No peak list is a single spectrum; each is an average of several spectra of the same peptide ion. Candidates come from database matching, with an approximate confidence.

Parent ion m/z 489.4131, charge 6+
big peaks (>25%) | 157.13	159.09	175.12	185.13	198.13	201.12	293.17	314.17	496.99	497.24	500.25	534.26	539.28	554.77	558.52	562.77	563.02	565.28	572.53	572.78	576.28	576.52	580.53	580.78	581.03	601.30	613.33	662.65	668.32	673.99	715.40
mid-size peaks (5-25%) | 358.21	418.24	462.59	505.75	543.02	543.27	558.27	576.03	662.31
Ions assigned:
y1 +R 175.12
y3 +KD 418.24
y6 +PSL 715.40
y6^2+ 358.21
y9^2+ +HYN 565.28
y11^3+ +KK 462.59
y13^3+ +DD 539.28
y15^3+ +W(ox)W(ox) 673.99
b2 +AL 185.13
b3 +E 314.17
b4 +W 500.25
b5 +L 613.33
a2 157.13
internal KHYN 543.27
immonium W 159.09
Matches:
#1 ALEWLADIW(ox)W(ox)DDKKHYNPSLKDR | 0.75
#2 ALEWLADIWW(ox)DDKKH(ox)YNPSLKDR | 0.10
#3 ALEWLADIW(ox)WDDKKH(ox)YNPSLKDR | 0.10

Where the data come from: Spectra were acquired by HCD fragmentation.